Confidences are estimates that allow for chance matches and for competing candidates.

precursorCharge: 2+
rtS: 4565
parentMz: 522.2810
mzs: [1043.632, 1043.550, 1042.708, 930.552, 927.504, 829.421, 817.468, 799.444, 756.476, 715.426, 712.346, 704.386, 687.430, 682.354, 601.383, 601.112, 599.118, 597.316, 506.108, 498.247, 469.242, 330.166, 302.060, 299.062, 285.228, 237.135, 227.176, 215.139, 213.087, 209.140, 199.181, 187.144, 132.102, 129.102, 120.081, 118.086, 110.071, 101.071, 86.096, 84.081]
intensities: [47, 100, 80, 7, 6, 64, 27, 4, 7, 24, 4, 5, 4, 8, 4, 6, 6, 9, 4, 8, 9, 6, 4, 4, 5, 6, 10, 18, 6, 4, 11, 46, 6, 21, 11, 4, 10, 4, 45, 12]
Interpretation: TLFNVHVDV
Estimated confidence: confident
Could also be: none
Elemental formula: C48H74N12O14; Monoisotopic mass: 1042.5447 Da; Bond coverage: 4 of 8; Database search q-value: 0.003; Protein: DNA polymerase kappa (POLK, Q9UBT6); Position in protein: 792-800; Species: Homo sapiens
Identified fragments: 118.086 y1; 469.242 y4; 682.354 y6; 829.421 y7; 215.139 b2; 187.144 a2; 1043.550 p; 498.247 int. FNVH; 86.096 L/I immonium; 110.071 H immonium; 120.081 F immonium
Probable second peptide in the scan: RLALFNPDV/2 at m/z 522.80, with 330.166 y3; 601.383 b5; 715.426 b6; 927.504 b8

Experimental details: The sample was prepared from Homo sapiens. The sample: run type: fraction series; strain: SK-N-MC expressing HLA-A*02:01; material: cells; health: Ewing sarcoma; treatment: untreated; extract: HLA class I peptides (bb7.2 immunoprecipitation); fraction: 7. Prep note: protease digestion skipped. The peptides were measured on Orbitrap Fusion.